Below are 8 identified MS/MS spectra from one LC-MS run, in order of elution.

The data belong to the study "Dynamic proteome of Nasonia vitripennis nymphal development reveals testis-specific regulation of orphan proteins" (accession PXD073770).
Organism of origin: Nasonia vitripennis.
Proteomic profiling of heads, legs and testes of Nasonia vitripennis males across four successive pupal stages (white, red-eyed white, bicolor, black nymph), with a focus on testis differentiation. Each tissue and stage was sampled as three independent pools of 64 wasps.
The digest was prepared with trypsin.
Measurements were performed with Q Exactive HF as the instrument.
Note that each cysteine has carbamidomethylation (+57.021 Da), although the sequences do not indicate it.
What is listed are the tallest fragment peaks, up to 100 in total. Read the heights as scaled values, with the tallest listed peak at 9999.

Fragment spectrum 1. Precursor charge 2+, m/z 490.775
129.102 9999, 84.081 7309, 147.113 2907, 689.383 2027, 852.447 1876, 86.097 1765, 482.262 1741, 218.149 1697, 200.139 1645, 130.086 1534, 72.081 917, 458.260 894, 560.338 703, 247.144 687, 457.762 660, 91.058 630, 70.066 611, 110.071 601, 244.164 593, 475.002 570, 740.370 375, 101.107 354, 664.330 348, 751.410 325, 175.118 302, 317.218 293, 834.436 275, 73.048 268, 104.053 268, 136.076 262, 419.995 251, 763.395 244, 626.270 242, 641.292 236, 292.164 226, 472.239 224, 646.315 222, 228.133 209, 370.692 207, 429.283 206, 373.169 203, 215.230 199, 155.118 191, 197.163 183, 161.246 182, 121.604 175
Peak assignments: {"y1": 147.113, "y2": 218.149, "y3": 317.218, "y6": 560.338, "y7": 689.383, "y8": 852.447, "b2": 292.164, "b6": 664.330, "b7": 763.395, "b8": 834.436, "y1-H2O": 129.102, "y1-NH3": 130.086, "y2-H2O": 200.139, "b6-H2O": 646.315, "a1": 101.107, "prec-NH3++": 482.262, "internal EATA": 373.169, "imm(V)": 72.081, "imm(K-NH3)": 84.081, "imm(Y)": 136.076}
Candidate sequences:
#1 KYEATAVAK [0.99]
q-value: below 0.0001

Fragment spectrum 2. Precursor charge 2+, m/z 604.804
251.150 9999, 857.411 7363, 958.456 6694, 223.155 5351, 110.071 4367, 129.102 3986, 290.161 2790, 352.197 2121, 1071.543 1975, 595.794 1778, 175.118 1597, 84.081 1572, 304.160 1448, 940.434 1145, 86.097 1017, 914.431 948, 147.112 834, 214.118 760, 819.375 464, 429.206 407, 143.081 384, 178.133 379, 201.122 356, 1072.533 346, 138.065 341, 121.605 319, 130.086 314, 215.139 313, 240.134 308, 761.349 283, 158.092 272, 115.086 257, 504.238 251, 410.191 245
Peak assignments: {"y1": 175.118, "y2": 304.160, "y4": 504.238, "y7": 857.411, "y7++": 429.206, "y8": 958.456, "y9": 1071.543, "b2": 251.150, "b3": 352.197, "y1-NH3": 158.092, "y8-H2O": 940.434, "a2": 223.155, "prec-H2O++": 595.794, "internal LT": 215.139, "imm(L/I)": 86.097, "imm(H)": 110.071}
Candidate sequences:
#1 HLTPQQAEER [0.99]
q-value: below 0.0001

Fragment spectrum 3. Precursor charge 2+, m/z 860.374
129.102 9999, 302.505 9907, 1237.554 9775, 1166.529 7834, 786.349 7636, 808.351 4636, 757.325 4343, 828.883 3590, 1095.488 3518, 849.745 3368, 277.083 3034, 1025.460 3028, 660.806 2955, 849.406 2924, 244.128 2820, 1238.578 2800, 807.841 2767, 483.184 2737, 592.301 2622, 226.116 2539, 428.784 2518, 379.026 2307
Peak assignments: {"y4": 483.184, "b2": 244.128, "b5": 592.301, "b10": 1095.488, "b11": 1166.529, "b12": 1237.554, "b14++": 757.325, "b15++": 807.841, "b2-H2O": 226.116}
Candidate sequences:
#1 DKGKYSEESAAAM(+15.99)ETS [0.90]
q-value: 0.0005

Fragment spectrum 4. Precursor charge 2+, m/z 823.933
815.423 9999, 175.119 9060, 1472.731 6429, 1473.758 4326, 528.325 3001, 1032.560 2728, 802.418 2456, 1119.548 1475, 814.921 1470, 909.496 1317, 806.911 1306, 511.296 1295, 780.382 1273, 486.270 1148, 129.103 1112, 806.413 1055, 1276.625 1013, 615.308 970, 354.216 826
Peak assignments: {"y1": 175.119, "y4": 528.325, "y9": 1032.560, "y11": 1276.625, "b4": 486.270, "b5": 615.308, "b10": 1119.548, "b13": 1472.731, "y4-NH3": 511.296, "b3-NH3": 354.216, "prec-H2O++": 814.921, "prec-NH3++": 815.423}
Candidate sequences:
#1 LTRDEANYGVPQKR [0.90]
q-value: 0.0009

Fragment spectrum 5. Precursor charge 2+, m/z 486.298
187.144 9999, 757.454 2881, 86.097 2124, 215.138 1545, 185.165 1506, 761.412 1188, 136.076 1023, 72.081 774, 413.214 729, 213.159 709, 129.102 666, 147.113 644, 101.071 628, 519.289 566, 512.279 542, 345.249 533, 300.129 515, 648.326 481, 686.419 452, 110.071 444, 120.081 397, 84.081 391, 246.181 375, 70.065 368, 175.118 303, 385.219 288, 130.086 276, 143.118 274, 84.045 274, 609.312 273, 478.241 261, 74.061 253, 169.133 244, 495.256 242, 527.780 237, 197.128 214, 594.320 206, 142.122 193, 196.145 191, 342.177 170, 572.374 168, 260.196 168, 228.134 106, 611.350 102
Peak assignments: {"y1": 147.113, "y2": 246.181, "y3": 345.249, "y5": 572.374, "y6": 686.419, "y7": 757.454, "b2": 215.138, "y1-H2O": 129.102, "y1-NH3": 130.086, "b2-H2O": 197.128, "a1": 74.061, "a2": 187.144, "internal IV-CO": 185.165, "internal IV": 213.159, "internal NI": 228.134, "internal ANN": 300.129, "internal NNI": 342.177, "internal IANN": 413.214, "imm(V)": 72.081, "imm(K-NH3)": 84.081, "imm(L/I)": 86.097}
Candidate sequences:
#1 TIANNIVVK [0.99]
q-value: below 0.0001

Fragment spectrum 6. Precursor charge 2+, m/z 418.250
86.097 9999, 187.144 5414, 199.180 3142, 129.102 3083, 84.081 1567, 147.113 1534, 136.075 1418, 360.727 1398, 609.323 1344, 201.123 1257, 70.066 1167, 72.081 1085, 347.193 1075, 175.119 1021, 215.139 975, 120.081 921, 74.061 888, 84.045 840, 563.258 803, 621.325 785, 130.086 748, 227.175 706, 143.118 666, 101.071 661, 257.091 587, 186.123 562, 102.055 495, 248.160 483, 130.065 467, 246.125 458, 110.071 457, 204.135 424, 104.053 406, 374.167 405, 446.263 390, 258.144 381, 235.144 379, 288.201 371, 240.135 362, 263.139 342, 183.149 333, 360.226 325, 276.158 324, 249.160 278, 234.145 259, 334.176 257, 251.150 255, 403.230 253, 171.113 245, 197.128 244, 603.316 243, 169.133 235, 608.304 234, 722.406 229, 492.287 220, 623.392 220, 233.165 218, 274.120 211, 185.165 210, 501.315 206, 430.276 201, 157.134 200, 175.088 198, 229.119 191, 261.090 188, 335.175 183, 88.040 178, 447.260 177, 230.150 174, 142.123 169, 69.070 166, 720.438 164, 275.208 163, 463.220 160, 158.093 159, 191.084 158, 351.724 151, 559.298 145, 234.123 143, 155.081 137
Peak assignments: {"y1": 147.113, "y2": 276.158, "y3": 347.193, "y4": 446.263, "y5": 609.323, "y6": 722.406, "b2": 227.175, "y1-H2O": 129.102, "y1-NH3": 130.086, "y2-H2O": 258.144, "a2": 199.180, "internal YVA": 334.176, "internal LYVA": 447.260, "internal YVAE": 463.220, "imm(V)": 72.081, "imm(E-H2O)": 84.045, "imm(K-NH3)": 84.081, "imm(L/I)": 86.097, "imm(E)": 102.055, "imm(Y)": 136.075}
Candidate sequences:
#1 LLYVAEK [0.99]
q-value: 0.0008

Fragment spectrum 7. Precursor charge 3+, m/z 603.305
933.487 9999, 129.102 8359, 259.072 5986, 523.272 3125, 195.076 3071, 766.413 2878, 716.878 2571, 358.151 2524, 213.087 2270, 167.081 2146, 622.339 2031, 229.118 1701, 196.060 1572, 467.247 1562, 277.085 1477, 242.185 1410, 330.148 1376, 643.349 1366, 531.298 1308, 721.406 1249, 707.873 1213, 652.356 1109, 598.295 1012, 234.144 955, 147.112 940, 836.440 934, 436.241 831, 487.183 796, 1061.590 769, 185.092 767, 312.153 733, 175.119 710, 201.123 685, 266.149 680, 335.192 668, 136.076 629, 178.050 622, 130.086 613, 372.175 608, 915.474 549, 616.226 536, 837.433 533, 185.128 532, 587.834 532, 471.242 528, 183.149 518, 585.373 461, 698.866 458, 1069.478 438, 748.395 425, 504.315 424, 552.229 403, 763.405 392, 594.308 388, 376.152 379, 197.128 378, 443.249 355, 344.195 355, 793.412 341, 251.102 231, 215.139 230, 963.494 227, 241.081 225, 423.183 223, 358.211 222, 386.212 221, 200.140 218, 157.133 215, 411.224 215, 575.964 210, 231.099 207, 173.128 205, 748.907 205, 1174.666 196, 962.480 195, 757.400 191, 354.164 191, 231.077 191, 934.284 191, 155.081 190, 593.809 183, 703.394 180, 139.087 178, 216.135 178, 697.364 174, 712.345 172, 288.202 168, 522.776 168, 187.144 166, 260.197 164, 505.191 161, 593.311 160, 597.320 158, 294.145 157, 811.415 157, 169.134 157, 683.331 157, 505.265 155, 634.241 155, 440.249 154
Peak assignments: {"y1": 147.112, "y2": 234.144, "y3": 335.192, "y4": 436.241, "y5": 523.272, "y6": 622.339, "y7": 721.406, "y8": 836.440, "y9": 933.487, "y9++": 467.247, "y10": 1061.590, "y10++": 531.298, "y11": 1174.666, "y11++": 587.834, "y12++": 652.356, "y13++": 716.878, "y14++": 766.413, "b2": 277.085, "b3": 376.152, "b4": 505.191, "b5": 634.241, "y1-H2O": 129.102, "y1-NH3": 130.086, "y2-H2O": 216.135, "y5-H2O": 505.265, "y7-H2O": 703.394, "y9-H2O": 915.474, "y10-NH3++": 522.776, "y12-H2O++": 643.349, "y13-H2O++": 707.873, "y14-H2O++": 757.400, "b2-CH4SO": 213.087, "b2-H2O": 259.072, "b3-CH4SO": 312.153, "b4-H2O": 487.183, "b5-H2O": 616.226, "b7-CH4SO": 811.415, "b9-H2O": 1069.478, "internal VE-CO": 201.123, "internal VE": 229.118, "internal LK": 242.185, "internal EEL-H2O": 354.164, "internal EEL": 372.175, "internal PDVV": 411.224, "internal KPDV": 440.249, "internal VEEL": 471.242}
Candidate sequences:
#1 EM(+15.99)VEELKPDVVSTTSK [0.99]
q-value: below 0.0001

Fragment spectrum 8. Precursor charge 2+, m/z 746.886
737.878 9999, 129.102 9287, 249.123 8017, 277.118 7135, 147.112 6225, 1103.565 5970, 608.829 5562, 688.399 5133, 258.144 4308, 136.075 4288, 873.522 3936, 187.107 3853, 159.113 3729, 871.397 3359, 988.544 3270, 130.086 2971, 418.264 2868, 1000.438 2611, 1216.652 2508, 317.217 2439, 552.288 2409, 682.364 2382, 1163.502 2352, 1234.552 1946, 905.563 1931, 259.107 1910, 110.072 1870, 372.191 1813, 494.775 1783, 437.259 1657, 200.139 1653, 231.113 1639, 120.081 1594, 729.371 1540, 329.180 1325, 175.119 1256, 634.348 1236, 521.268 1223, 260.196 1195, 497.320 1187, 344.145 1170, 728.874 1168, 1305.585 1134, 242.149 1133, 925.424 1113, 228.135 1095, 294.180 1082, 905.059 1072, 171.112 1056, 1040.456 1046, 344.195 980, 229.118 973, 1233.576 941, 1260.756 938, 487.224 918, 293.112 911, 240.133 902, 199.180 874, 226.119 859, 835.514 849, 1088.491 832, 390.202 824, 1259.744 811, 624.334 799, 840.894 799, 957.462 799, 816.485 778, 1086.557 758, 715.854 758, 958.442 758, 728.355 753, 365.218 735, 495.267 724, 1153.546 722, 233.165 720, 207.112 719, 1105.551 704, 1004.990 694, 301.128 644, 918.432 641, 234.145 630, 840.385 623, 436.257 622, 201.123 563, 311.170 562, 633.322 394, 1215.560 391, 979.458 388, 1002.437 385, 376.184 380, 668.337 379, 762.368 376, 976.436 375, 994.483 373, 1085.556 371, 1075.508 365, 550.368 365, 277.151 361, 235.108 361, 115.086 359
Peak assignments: {"y1": 147.112, "y2": 260.196, "y3": 317.217, "y4": 418.264, "y7": 688.399, "y8": 816.485, "y9": 873.522, "y9++": 437.259, "y10": 988.544, "y10++": 494.775, "y11": 1103.565, "y11++": 552.288, "y12": 1216.652, "y12++": 608.829, "y13++": 682.364, "b2": 277.118, "b3": 390.202, "b9": 976.436, "b10": 1075.508, "b12": 1233.576, "y1-H2O": 129.102, "y1-NH3": 130.086, "y11-H2O": 1085.556, "b2-H2O": 259.107, "b3-H2O": 372.191, "b4-H2O": 487.224, "b12-H2O": 1215.560, "a2": 249.123, "prec-H2O++": 737.878, "internal GI": 171.112, "internal VT": 201.123, "internal LD": 229.118, "internal VTG-H2O": 240.133, "internal VTG": 258.144, "internal LDD": 344.145, "internal FLD": 376.184, "imm(F)": 120.081}
Candidate sequences:
#1 EFLDDGKGNVTGIK [0.99]
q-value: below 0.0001